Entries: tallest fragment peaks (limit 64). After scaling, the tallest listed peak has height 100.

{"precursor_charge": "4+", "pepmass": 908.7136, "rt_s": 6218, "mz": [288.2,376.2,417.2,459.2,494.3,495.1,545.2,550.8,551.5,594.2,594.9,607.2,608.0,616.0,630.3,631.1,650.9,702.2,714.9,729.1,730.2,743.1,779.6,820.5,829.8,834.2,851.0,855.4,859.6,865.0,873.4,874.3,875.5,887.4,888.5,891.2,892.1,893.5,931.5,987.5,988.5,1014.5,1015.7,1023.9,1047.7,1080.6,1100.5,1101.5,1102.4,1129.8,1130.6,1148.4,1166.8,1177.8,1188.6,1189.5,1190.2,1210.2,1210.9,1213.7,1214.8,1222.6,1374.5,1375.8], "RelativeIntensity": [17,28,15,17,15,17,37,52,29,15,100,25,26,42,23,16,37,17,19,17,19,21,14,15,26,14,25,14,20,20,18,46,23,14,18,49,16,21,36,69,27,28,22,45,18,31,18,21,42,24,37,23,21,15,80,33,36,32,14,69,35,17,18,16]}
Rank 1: [TMT6plex]-EDLSSIILLSEEDLQMLVDAPC[Carbamidomethyl]SDLAQELR
Est. probability: 0.99
Modified residues: a TMT 6/10/11-plex tag on the N-terminus and carbamidomethylation on C22 | Monoisotopic mass: 3630.8211 Da | Precursor mass error: +1.1 ppm | Measured neutral mass: 3630.825 Da | Order not shown by the fragments: E1-I6, E12-Q15, P21-C22, S23-A26, L29-R30
Ion assignments: [(288.2, "y2"), (417.2, "y3"), (545.2, "y4"), (931.5, "y8"), (1188.6, "y10"), (594.9, "y10^2"), (630.3, "y11^2"), (1374.5, "y12"), (859.6, "y15^2"), (1102.4, "y19^2"), (1166.8, "y20^2"), (1210.2, "y21^2"), (874.3, "b6"), (987.5, "b7"), (1100.5, "b8"), (1213.7, "b9"), (650.9, "b10^2"), (1023.9, "b16^2"), (1080.6, "b17^2"), (1129.8, "b18^2"), (1222.6, "b20^2"), (1014.5, "b16-18^2"), (988.5, "b7 isotope"), (1189.5, "y10 isotope"), (1214.8, "b9 isotope")]

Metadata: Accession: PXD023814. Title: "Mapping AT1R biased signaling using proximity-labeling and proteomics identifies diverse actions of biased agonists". Sampled organism(s): Homo sapiens. Recorded for this sample: material: cells (streptavidin-enriched proximity-labeled proteins); genotype: doxycycline-inducible AT1R-APEX overexpression; extract: biotin-streptavidin enrichment; method: TMT multiplexed labeling, Orbitrap. Digestion protease: trypsin. The method of fragmentation was CID. Fragment tolerance: 0.5 m/z.